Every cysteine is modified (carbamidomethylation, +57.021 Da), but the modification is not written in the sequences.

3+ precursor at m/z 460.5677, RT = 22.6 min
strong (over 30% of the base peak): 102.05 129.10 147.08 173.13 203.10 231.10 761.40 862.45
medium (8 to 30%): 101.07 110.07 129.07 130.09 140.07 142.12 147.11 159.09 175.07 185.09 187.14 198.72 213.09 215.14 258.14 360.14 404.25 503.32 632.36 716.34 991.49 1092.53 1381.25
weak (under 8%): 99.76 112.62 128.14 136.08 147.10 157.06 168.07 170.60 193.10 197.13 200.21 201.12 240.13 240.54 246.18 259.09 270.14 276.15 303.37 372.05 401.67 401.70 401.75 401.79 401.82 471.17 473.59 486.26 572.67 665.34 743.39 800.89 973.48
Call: SSITETEEVKEK
Posterior probability: 99%
Formula: C57H98N14O25 | Explained intensity: 73% | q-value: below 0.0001 | Measured neutral mass: 1378.681 Da | Order not shown by the fragments: none
Interpreted peaks:
102.05 imm. E
129.10 y(1)-H2O
130.09 y(1)-NH3
147.08 a(2)
147.11 y(1)
157.06 b(2)-H2O
173.13 internal SI-CO
175.07 b(2)
187.14 internal IT-CO
197.13 internal IT-H2O
201.12 internal SI
203.10 internal TE-CO
213.09 internal TE-H2O
215.14 internal IT
231.10 internal TE
258.14 y(2)-H2O
259.09 internal EE
270.14 b(3)-H2O
276.15 y(2)
360.14 internal ETE
404.25 y(3)
486.26 internal EEVK
503.32 y(4)
632.36 y(5)
743.39 y(6)-H2O
761.40 y(6)
862.45 y(7)
973.48 y(8)-H2O
991.49 y(8)
1092.53 y(9)

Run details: Organism of origin: Schistosoma mansoni. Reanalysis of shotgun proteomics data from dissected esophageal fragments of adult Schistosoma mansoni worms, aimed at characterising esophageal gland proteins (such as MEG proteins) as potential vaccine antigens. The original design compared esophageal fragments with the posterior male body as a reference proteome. Recorded for this sample: material: esophageal fragment of adult worm; time: adult, 45 days after mouse infection. Digestion enzyme: trypsin. These spectra were measured on Q Exactive HF.